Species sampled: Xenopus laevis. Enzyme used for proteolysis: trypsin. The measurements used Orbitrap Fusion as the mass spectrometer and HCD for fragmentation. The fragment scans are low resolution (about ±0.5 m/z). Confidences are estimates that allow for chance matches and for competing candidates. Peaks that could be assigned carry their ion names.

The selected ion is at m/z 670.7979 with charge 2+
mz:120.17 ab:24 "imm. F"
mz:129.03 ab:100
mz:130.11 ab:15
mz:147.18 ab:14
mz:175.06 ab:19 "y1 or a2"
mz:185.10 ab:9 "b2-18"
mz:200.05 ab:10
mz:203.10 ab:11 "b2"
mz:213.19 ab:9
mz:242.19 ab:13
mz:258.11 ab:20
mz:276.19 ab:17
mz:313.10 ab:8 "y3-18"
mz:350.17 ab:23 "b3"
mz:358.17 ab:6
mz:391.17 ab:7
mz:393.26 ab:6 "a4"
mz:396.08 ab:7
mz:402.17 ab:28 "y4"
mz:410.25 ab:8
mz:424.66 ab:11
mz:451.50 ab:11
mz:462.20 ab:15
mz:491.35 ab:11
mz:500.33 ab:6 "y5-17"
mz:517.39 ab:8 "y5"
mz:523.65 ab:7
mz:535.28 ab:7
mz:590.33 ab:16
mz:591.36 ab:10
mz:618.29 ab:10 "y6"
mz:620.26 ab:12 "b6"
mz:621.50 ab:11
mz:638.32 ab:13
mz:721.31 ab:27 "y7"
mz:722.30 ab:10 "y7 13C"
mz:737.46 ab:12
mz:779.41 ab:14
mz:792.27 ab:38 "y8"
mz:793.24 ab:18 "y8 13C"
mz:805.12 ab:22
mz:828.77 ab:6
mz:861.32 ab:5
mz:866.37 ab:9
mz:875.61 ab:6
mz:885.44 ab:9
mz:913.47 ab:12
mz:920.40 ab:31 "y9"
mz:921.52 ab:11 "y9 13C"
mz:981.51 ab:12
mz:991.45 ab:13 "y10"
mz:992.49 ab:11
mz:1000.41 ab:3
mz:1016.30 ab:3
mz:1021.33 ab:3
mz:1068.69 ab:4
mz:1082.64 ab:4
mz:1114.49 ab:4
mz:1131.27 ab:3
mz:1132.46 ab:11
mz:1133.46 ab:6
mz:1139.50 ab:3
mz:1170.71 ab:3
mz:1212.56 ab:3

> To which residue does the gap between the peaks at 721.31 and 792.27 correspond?
The peaks are 70.96 apart, matching alanine (A) with residue mass 71.04.

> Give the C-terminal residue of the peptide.
That is arginine (R).

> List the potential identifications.
SDFAQACTDAGVR 99%

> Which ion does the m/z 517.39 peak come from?
Identity of m/z 517.39: y5 - the last 5 residues (DAGVR), charge 1+.